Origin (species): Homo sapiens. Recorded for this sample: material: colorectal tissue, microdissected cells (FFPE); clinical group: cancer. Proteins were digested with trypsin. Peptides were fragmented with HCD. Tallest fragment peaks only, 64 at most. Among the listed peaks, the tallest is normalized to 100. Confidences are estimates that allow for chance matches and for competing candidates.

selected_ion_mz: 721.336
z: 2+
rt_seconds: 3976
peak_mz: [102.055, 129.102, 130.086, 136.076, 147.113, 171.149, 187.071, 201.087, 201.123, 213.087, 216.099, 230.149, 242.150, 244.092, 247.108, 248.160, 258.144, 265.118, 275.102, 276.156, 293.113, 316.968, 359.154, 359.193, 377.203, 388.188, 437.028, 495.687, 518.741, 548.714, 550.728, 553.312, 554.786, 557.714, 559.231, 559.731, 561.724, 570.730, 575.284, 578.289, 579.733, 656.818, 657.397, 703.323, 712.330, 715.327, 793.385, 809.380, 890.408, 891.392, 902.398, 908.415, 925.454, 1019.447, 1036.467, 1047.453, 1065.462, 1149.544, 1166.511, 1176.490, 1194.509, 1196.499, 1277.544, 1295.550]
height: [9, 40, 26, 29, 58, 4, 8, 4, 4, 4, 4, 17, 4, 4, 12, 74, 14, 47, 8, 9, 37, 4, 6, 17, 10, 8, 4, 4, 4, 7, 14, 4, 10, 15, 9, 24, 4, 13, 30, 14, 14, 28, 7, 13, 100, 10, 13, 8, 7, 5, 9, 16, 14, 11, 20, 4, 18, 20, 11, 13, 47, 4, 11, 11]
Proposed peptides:
1) EYLQDRMEETK, high
Modified residues: none
Theoretical neutral mass: 1440.6555 Da
Intensity explained: 74%
Backbone bonds with an ion: 8 of 10
Source protein: Protein FAM210A (FAM210A, Q96ND0)
Protein positions: 230-240
Explained peaks: 712.330 is prec-H2O 2+, 248.160 is y2, 147.113 is y1, 265.118 is a2, 1194.509 is b9, 129.102 is y1-H2O, 293.113 is b2, 575.284 is y9 2+, 136.076 is imm(Y), 656.818 is y10 2+, 130.086 is y1-NH3, 1149.544 is y9, 1036.467 is y8, 1065.462 is b8, 230.149 is y2-H2O, 359.193 is y3-H2O, 908.415 is y7, 1176.490 is b9-H2O, 793.385 is y6, 1166.511 is a9, 1019.447 is y8-NH3, 1295.550 is b10, 1277.544 is b10-H2O, 377.203 is y3, 102.055 is a1, 388.188 is b3-H2O, 275.102 is b2-H2O, 890.408 is y7-H2O, 891.392 is y7-NH3, 242.150 is int(LQ), 216.099 is int(QD-CO), 1047.453 is b8-H2O, 244.092 is int(QD), 518.741 is y8 2+